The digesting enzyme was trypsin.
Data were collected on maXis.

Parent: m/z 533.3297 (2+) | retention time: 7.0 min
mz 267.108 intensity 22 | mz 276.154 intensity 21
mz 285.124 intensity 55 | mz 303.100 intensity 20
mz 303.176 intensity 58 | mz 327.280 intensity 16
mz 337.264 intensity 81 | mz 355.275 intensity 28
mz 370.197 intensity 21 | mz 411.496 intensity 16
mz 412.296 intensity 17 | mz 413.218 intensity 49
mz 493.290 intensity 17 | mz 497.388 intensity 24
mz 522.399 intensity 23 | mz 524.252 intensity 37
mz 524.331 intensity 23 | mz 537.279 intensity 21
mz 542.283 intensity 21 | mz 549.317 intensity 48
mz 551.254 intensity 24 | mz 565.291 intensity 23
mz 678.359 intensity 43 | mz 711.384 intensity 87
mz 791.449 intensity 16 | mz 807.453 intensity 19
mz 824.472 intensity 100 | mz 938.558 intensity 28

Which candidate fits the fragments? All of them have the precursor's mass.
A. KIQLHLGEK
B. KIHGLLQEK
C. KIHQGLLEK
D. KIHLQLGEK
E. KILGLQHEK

E
Matched fragment ions of the b and y series: 2 for A, 2 for B, 2 for C, 2 for D and 6 for E.

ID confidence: 95%
Fragment ions:
276.15,y2
413.22,y3
711.38,y6
824.47,y7
355.28,b3
412.30,b4
524.25,y4-17
807.45,y7-17
337.26,b3-18
327.28,a3
524.33,precursor-18(2+)